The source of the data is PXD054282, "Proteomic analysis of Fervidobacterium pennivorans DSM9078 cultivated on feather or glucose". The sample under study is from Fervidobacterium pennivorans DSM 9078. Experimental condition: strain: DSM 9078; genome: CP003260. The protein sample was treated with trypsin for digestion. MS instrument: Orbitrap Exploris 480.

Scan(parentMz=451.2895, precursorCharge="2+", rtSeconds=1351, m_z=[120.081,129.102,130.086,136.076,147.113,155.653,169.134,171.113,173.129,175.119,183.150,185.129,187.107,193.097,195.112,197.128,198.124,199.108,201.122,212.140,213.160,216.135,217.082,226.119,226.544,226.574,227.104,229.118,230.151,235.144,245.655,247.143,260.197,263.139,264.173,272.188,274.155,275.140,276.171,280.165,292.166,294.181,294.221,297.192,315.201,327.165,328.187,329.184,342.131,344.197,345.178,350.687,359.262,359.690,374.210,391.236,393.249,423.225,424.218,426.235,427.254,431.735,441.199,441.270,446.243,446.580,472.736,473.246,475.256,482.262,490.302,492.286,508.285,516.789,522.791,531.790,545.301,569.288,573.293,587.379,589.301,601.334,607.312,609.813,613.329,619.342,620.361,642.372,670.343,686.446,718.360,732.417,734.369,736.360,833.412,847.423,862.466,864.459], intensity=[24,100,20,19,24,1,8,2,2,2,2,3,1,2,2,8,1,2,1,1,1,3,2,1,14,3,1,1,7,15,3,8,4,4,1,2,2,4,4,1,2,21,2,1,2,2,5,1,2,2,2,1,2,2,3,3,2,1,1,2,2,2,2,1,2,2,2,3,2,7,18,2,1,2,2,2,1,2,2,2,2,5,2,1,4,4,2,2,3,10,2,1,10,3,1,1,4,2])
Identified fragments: [(147.113, "y1 +K"), (260.197, "y2 +I"), (359.262, "y3 +V"), (587.379, "y5 +EV"), (686.446, "y6 +V"), (216.135, "b2 +SK"), (315.201, "b3 +V"), (642.372, "b6 +EVV"), (129.102, "y1-H2O"), (130.086, "y1-NH3"), (198.124, "b2-H2O"), (199.108, "b2-NH3"), (297.192, "b3-H2O"), (426.235, "b4-H2O")]
Match: SKVEVVIK (high, 95%)
Modifications: none
Chemical formula: C41H76N10O12
Bond coverage: 5 of 7
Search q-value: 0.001
Source protein: SPOR domain-containing protein (Ferpe_1935, H9UEP1)
Position in protein: 49-56
Organism: Fervidobacterium pennivorans
Probable second peptide in the scan: KYVTKDEPVFK [z=3] - b2 292.166, y2 294.181, b3 391.236, y3 393.249, y4 490.302, y5 619.342, y6 734.369, y7 862.466